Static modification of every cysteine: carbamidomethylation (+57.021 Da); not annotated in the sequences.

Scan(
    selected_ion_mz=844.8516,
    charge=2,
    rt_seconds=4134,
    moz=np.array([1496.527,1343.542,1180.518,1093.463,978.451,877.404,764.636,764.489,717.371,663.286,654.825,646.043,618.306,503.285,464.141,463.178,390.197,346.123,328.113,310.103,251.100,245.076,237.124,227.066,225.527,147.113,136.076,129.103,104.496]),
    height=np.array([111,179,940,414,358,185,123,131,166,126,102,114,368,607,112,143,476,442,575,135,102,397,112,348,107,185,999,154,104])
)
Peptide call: EDTYSDTCVDLGGEK
Assignment confidence: almost certain, 99%
Formula: C68H105N17O31S
Monoisotopic mass: 1687.6883 Da
Precursor mass error: +0.2 ppm
Explained intensity: 79%
Cleavages seen: 10 of 14
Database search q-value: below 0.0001
Source protein: Nuclear pore complex protein Nup133 (Nup133, Q8R0G9)
Protein positions: 192-206
Taxon: Mus musculus
Measured neutral mass: 1687.689 Da
Order not fixed by the main ion series: E1-D2, S5-D6, G12-E14
Matched peaks: y1-H2O (129.103), imm(Y) (136.076), y1 (147.113), b2-H2O (227.066), b2 (245.076), int. YS (251.100), b3-H2O (328.113), b3 (346.123), y4 (390.197), int. SDTC (464.141), y5 (503.285), y6 (618.306), y12-H2O 2+ (663.286), y7 (717.371), y8 (877.404), y9 (978.451), y11 (1180.518)

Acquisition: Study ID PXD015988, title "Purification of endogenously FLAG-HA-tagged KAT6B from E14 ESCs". organism=Mus musculus. Sample details: strain: E14 embryonic stem cells; material: nuclear extract; genotype: endogenous N-terminal FLAG-HA-tagged Kat6b; treatment: FLAG affinity purification, bait KAT6B; extract: anti-FLAG pull-down eluate, in-gel trypsin digest. Proteolysis: trypsin. Instrument: Orbitrap Fusion Lumos, HCD.